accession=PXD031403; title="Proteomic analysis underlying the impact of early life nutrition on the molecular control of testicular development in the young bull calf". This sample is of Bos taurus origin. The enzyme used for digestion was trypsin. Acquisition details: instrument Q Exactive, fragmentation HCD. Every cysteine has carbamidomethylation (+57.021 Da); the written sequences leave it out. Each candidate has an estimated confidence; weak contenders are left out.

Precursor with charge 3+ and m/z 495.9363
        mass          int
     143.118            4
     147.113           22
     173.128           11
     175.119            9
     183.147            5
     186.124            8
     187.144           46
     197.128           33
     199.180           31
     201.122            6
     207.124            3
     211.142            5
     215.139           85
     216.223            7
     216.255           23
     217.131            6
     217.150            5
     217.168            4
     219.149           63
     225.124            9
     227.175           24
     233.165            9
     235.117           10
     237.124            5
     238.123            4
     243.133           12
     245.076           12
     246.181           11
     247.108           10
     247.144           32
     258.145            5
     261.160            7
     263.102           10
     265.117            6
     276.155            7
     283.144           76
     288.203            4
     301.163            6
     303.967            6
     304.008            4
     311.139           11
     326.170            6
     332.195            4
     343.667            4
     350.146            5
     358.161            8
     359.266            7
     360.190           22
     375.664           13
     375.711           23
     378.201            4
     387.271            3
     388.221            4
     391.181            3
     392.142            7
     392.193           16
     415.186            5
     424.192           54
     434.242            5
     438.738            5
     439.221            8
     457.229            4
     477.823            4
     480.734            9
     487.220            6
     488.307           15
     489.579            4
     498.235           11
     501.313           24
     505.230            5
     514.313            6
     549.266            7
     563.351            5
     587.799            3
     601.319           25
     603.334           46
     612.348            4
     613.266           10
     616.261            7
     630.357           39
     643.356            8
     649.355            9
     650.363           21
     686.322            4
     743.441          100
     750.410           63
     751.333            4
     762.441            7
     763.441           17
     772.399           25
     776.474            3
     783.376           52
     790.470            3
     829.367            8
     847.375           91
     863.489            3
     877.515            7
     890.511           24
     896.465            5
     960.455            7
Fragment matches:
- 772.399: b(6)
- 601.319: y(5)
- 147.113: y(1)
- 643.356: b(5)
- 276.155: y(2)
- 514.313: b(4)
- 301.163: y(5)++
- 258.145: y(2)-H2O
- 434.242: b(7)-H2O++
- 391.181: y(3)
Interpretation: RFPLEEIPLDEK
Assignment confidence: 0.90
Runners-up: none in contention
Error: -0.3 ppm; Explained intensity: 7%; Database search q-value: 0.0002; Measured neutral mass: 1484.787 Da
Probably mixed in: VFLENVIR (2+, m/z 495.29): y(1) 175.119, b(2) 247.144, y(2) 288.203, y(3) 387.271, y(4) 501.313, y(5) 630.357, y(6) 743.441, y(7) 890.511